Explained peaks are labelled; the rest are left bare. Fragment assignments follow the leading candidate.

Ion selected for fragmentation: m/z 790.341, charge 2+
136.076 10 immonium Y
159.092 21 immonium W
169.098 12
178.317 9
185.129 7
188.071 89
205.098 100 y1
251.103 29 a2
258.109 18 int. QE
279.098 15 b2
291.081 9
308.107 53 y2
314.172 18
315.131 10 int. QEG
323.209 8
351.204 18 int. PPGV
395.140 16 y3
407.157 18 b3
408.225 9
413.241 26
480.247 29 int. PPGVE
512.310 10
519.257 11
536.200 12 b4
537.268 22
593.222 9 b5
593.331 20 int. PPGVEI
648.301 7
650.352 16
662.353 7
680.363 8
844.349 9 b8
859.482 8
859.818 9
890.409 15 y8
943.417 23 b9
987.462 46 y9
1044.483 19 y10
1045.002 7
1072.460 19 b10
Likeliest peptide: DYQEGPPGVEISCW, probability 99%
Mods: none; Formula: C70H98N16O24S; Monoisotopic mass: 1578.6661 Da; Share of listed intensity explained: 64%; Species: Homo sapiens; Neutral mass: 1578.667 Da; Residues whose order the peaks leave open: D1-Y2, P7-G8

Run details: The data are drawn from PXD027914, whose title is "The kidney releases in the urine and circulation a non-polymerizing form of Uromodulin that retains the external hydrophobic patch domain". Sample origin: Homo sapiens. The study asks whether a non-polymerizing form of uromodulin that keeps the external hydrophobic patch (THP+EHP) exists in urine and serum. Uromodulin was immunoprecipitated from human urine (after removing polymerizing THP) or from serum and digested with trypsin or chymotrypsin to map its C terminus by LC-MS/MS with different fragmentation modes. Sample conditions: method: Orbitrap Fusion Lumos, chymotrypsin digest, EThcD. The enzyme used for digestion was chymotrypsin. Tandem mass spectra were obtained by HCD.